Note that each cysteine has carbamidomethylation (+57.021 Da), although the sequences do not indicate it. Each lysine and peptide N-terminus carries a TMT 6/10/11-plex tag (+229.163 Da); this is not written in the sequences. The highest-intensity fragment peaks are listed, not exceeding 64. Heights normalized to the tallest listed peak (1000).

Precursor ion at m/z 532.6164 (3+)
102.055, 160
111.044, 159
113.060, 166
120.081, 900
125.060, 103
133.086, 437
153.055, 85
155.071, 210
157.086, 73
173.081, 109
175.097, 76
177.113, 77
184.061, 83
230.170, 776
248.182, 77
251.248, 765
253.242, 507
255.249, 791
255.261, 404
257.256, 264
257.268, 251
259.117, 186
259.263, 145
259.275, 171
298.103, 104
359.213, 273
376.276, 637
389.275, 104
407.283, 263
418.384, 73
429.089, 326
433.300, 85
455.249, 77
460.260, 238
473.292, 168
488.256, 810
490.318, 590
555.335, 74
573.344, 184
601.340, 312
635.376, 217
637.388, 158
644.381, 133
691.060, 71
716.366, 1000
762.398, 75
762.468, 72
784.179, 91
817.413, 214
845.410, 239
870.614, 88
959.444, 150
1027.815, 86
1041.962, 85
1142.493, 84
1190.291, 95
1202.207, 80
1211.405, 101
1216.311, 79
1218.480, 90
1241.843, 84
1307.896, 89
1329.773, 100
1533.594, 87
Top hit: EELDENFNK (0.99)
Modifications: only the fixed ones; Formula: C64[13C]8H112N14[15N]2O24; Calculated mass: 1594.8244 Da; Share of listed intensity explained: 46%; Bond coverage: 8 of 8; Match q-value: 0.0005; Observed mass: 1594.827 Da; Order not shown by the fragments: none
Annotation: 376.276 y1, 490.318 y2, 637.388 y3, 359.213 b1, 488.256 b2, 601.340 b3, 716.366 b4, 845.410 b5, 959.444 b6, 473.292 y2-NH3, 460.260 a2, 573.344 a3, 817.413 a5, 102.055 imm E, 120.081 imm F, 230.170 whole tag

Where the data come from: Species sampled: Cyprinodon variegatus. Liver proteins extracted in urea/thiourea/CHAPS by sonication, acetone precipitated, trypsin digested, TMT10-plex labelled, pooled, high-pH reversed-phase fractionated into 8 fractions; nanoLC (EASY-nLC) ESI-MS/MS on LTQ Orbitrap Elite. Experimental condition: run type: fraction series; material: liver; sex: male; TMT mix: 5 ethinyl estradiol 100 ng/L pools and 5 solvent control (DMSO) pools; time: 7 days exposure. The peptides result from digestion with trypsin. For these measurements the instrument was LTQ Orbitrap Elite.